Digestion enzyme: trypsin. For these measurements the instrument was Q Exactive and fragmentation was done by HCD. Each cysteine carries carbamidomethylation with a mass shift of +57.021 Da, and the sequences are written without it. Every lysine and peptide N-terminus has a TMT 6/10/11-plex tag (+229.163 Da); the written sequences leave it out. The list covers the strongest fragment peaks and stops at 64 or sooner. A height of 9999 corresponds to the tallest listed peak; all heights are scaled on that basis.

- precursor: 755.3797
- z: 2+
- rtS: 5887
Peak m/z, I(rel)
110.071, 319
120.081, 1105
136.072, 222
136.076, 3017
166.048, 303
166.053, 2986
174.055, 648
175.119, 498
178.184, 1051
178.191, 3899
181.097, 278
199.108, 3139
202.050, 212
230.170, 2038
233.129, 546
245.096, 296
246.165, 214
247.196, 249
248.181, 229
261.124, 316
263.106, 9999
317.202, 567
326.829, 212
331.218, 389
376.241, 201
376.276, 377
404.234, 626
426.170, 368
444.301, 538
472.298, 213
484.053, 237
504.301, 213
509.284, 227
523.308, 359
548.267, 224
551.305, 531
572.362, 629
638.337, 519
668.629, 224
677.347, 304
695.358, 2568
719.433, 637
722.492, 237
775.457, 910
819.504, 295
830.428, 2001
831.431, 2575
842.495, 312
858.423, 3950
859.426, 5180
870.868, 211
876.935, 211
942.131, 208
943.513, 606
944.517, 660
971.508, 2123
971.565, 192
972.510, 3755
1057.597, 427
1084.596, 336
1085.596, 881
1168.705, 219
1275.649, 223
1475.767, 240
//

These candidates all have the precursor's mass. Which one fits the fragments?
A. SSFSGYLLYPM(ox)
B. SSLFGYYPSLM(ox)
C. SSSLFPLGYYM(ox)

SSFSGYLLYPM(ox), labeled A.

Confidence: very likely
Ion assignments:
120.081,F immonium
136.076,Y immonium
166.053,y1
199.108,y2-64
230.170,tag ion
233.129,internal YP-28
245.096,y2-18
261.124,internal YP
263.106,y2
317.202,b1
376.241,a2
404.234,b2
426.170,y3
523.308,a3
551.305,b3
638.337,b4
677.347,b5-18
695.358,b5
830.428,a6
858.423,b6
943.513,a7
944.517,a7+i
971.508,b7
1084.596,b8